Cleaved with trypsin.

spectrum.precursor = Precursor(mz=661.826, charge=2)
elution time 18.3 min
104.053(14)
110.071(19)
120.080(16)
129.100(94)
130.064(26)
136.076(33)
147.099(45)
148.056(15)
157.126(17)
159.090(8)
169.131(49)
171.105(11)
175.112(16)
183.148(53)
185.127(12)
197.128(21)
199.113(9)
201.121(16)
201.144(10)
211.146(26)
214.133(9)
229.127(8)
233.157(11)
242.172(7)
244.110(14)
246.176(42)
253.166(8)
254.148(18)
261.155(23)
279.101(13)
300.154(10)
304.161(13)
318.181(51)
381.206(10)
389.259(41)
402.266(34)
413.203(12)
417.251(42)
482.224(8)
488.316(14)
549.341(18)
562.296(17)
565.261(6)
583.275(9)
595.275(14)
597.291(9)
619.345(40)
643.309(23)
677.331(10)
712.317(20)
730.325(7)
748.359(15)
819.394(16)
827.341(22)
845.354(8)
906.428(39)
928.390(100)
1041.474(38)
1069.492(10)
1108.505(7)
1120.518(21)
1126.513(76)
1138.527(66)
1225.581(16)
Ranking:
* PVGYSAADVSSNR	fairly confident
Mods: none | Molecular formula: C55H87N17O21 | Bond coverage: 7 of 12 | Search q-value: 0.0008 | Observed mass: 1321.637 Da | Cleavage: one end was not made by the enzyme | Order not shown by the fragments: A7-D8, V9-R13
Peak identities: 562.296: y5, 748.359: y7 +AD, 819.394: y8 +A, 906.428: y9 +S, 1069.492: y10 +Y, 1126.513: y11 +G, 1225.581: y12 +V, 197.128: b2 +PV, 254.148: b3 +G, 1108.505: y11-H2O, 136.076: imm Y